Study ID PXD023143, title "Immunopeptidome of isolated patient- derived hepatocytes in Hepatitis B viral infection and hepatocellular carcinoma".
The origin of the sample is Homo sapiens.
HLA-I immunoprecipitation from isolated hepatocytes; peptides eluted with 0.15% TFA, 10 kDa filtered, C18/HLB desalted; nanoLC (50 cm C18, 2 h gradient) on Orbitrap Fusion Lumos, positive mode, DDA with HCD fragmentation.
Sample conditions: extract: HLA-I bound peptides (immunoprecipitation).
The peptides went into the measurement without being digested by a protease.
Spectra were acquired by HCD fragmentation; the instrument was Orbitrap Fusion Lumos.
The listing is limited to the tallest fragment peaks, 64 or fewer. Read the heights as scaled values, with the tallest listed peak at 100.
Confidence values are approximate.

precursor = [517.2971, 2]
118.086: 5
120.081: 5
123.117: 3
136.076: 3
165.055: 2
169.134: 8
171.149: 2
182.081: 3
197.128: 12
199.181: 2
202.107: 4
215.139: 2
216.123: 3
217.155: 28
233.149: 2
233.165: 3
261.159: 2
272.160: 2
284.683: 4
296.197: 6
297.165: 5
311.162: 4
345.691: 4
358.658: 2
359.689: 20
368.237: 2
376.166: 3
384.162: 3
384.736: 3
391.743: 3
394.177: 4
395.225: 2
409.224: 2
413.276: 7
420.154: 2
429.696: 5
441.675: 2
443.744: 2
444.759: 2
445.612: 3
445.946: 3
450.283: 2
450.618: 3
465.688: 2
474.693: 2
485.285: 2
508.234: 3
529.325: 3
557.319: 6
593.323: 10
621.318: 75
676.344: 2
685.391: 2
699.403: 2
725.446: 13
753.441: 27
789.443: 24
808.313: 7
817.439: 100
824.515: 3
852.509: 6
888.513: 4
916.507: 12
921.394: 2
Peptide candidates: {"RM[Oxidation]FGIPVVV": 0.99}
Mass error: +0.6 ppm; Share of listed intensity explained: 74%; Bonds covered: 5 of 8; Taxon: Homo sapiens; Observed mass: 1032.580 Da
Ion assignments: 118.09 y1; 120.08 imm(F); 169.13 internal-PV-CO; 197.13 internal-PV; 217.16 y2; 296.20 internal-PVV; 311.16 b5++; 359.69 b6++; 409.22 b7++; 413.28 y4; 508.23 b4; 557.32 b5-CH4SO; 593.32 a5; 621.32 b5; 753.44 b7-CH4SO; 789.44 a7; 817.44 b7; 852.51 b8-CH4SO; 888.51 a8; 916.51 b8